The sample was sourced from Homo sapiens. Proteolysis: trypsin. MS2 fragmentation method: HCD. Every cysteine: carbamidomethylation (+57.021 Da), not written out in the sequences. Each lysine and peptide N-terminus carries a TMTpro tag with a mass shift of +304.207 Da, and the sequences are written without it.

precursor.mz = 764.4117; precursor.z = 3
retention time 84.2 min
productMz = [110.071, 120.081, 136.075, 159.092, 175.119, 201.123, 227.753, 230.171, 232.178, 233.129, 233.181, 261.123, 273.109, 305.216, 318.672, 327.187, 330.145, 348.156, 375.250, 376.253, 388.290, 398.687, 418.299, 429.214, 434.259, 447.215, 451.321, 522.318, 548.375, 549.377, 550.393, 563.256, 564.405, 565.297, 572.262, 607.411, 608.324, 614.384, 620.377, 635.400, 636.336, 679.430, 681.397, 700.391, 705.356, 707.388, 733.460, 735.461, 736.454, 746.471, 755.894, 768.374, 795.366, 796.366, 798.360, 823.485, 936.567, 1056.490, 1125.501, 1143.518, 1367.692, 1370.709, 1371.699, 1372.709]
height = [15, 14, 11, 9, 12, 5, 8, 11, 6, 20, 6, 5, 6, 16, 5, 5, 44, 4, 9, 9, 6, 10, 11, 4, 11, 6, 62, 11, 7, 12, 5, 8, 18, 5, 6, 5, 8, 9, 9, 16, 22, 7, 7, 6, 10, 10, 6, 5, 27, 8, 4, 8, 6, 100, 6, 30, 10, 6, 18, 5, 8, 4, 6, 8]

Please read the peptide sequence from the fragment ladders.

Charge 3+ and m/z 764.4117 put the neutral mass of the precursor at 2290.213 Da.

y series read C-terminus first; origin at water plus a proton (19.018):
y1 451.321: +432.303 = K(+304.21)
y2 564.405: +113.084 = L/I
y3 679.430: +115.025 = D
y4 736.454: +57.024 = G
y5 823.485: +87.031 = S
y6 936.567: +113.082 = L/I
MH+ minus the last y ion: 1354.65 = an unassigned stretch

Reading the b ions from the N-terminus, with a proton (1.007) as the start:
b1 434.259: +433.252 = E with the terminal +304.21
b2 565.297: +131.038 = M
b3 636.336: +71.039 = A
b4 796.366: +160.030 = C(+57.02)
b6 1056.490: +260.124 = a gap that may be L/I + M(+15.99), or P + Y (this step gives no order)
b7 1143.518: +87.028 = S

Given the precursor mass, the b ion at 1143.518 and the y ion at 936.567 break bonds that are 212.14 apart: a gap that may be L/I + V (this step gives no order)

What the steps support is EMAC[260.124 Da]S[212.14 Da]LSGDLK; they leave the rest open. Any L could be I.

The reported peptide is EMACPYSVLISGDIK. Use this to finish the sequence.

260.124: PY, 260.116 by calculation
212.14: VL, 212.152 by calculation
Peptide mass: 2290.220 Da (calculated).

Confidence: 0.99
Peaks accounted for: 796.37 (b4), 451.32 (y1), 330.15 (int. PYS-H2O), 823.49 (y5), 736.45 (y4), 636.34 (b3), 233.13 (int. PY-CO), 1125.50 (b7-H2O), 564.41 (y2), 305.22 (tag ion), 136.08 (imm(Y)), 434.26 (b1), 936.57 (y6), 768.37 (a4), 679.43 (y3), 1056.49 (b6), 565.30 (b2), 261.12 (int. PY), 201.12 (int. IS), 1143.52 (b7), 348.16 (int. PYS)